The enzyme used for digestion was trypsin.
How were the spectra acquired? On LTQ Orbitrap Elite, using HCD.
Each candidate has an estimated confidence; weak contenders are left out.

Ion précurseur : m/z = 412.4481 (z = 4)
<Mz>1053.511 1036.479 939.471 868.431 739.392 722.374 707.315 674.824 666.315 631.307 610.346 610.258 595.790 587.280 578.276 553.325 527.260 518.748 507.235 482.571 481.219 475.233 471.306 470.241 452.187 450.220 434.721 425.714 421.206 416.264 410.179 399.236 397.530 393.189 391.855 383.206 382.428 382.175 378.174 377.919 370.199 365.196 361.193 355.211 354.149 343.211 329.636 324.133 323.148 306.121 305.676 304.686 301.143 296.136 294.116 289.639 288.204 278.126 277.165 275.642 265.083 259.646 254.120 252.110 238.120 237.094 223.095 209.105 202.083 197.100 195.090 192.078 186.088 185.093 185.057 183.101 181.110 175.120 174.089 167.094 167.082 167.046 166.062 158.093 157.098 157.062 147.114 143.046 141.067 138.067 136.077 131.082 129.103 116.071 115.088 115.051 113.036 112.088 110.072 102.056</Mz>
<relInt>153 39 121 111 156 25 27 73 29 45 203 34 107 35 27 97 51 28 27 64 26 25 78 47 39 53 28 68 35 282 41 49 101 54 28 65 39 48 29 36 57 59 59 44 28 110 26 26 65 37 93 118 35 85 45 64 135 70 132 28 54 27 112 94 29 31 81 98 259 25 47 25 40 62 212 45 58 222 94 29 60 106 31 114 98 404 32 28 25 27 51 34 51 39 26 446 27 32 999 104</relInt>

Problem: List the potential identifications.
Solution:
* SNPSAHNAEEGHQLR | 99%

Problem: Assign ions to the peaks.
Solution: 102.056 = imm E, 110.072 = imm H, 112.088 = imm R-NH3, 157.098 = int. PS-CO, 158.093 = y1-NH3, 167.082 = int. PS-H2O, 167.094 = int. GH-CO, 174.089 = a2, 175.120 = y1, 181.110 = int. AH-CO, 185.057 = b2-NH3, 185.093 = int. PS, 186.088 = int. NA, 195.090 = int. GH, 202.083 = b2, 209.105 = int. AH, 252.110 = int. HN, 277.165 = y4++, 278.126 = int. SAH-H2O, 288.204 = y2, 296.136 = int. SAH, 305.676 = y5++, 306.121 = int. EGH-H2O, 323.148 = int. AHN, 324.133 = int. EGH, 361.193 = y6-H2O++, 370.199 = y6++, 393.189 = int. PSAH, 397.530 = y10+++, 399.236 = y3-NH3, 410.179 = int. SAHN, 416.264 = y3, 421.206 = y11+++, 425.714 = y7-H2O++, 434.721 = y7++, 450.220 = y12+++, 470.241 = y8++, 482.571 = y13+++, 507.235 = int. PSAHN, 518.748 = y9-NH3++, 527.260 = y9++, 553.325 = y4, 578.276 = int. PSAHNA, 587.280 = y10-NH3++, 595.790 = y10++, 610.346 = y5, 631.307 = y11++, 666.315 = y12-NH3++, 674.824 = y12++, 739.392 = y6, 868.431 = y7, 939.471 = y8, 1036.479 = y9-NH3, 1053.511 = y9

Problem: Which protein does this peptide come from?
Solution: Dip5p (DIP5, A0A1D8PCR4), residues 41 to 55.

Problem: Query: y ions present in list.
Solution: y1, y2, y3, y4, y5, y6, y7, y8, y9, y10, y11, y12 and y13.

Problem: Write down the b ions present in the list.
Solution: b2.